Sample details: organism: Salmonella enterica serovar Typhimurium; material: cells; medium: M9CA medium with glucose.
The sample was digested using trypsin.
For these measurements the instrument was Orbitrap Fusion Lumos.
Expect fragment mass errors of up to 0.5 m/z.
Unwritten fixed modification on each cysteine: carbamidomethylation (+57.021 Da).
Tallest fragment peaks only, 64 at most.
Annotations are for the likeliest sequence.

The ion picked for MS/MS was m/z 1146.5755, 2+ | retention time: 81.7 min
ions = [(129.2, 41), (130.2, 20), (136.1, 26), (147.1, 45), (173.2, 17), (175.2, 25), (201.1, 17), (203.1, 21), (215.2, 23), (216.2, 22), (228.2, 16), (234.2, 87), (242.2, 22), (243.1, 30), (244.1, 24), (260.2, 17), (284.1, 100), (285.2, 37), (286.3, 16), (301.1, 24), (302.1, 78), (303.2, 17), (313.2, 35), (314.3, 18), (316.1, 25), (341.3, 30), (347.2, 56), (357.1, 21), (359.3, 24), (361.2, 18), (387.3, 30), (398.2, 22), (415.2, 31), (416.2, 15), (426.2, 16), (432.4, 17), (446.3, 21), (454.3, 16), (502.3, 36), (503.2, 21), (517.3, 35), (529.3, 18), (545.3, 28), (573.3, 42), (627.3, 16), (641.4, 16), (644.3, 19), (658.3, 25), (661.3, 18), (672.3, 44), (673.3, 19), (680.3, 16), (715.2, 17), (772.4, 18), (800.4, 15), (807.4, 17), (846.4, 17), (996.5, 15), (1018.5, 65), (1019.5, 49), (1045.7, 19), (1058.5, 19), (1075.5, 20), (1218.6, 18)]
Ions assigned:
y1	147.1
y2	234.2
y3	347.2
y4	446.3
y5	517.3
y9	1018.5
y19++	1045.7
b2	203.1
b3	302.1
b4	415.2
b5	529.3
b6	658.3
b7	715.2
b10	1075.5
y1-H2O	129.2
b3-H2O	284.1
b10-NH3	1058.5
a2	175.2
a4	387.3
y9 isotope	1019.5
Interpretation: DSVINEGFNVAKPW[+31.9898]ADAVISK (prob. 85%); alternatively other (prob. 15%)
Error: -3.0 ppm
Cleavages seen: 13 of 20
Observed mass: 2291.136 Da
Order not fixed by the main ion series: D1-S2, F8-V10, A11-K12, P13-D16